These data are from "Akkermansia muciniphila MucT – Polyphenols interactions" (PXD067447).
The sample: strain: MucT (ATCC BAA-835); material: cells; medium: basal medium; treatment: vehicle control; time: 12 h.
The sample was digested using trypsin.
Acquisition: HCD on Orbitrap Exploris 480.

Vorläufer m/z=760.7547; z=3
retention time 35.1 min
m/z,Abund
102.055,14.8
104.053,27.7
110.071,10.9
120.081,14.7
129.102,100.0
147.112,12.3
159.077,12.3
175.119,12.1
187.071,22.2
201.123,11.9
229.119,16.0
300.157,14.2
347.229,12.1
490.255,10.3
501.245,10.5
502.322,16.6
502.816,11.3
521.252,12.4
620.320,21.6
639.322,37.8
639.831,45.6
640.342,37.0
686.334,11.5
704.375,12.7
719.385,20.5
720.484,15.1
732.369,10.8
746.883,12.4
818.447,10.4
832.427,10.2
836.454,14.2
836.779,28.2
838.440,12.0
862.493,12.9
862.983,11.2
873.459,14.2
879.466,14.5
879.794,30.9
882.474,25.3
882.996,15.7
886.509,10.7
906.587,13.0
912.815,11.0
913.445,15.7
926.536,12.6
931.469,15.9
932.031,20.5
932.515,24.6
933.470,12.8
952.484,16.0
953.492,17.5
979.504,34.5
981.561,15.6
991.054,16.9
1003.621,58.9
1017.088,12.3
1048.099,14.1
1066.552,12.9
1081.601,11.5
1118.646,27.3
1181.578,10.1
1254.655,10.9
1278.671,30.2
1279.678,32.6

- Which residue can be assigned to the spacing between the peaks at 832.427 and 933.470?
  The residue matching the gap of 101.043 is threonine (T), residue mass 101.048.

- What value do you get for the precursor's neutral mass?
  It is 2279.242 Da, since (m/z − 1.00728) × 3 gives that value.

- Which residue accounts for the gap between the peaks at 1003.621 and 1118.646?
  The peaks are 115.025 apart, matching aspartate (D) with residue mass 115.027.

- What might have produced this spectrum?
  GEIEKFQTTKDPSVFLLSLK (99%)

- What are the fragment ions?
  y1	147.112
y3	347.229
y9	1003.621
y9++	502.322
y10	1118.646
y15++	862.493
y16++	926.536
y17++	991.054
b2	187.071
b3	300.157
b6	704.375
b7	832.427
b8	933.470
b11++	639.322
y1-H2O	129.102
a2	159.077
imm(E)	102.055
imm(F)	120.081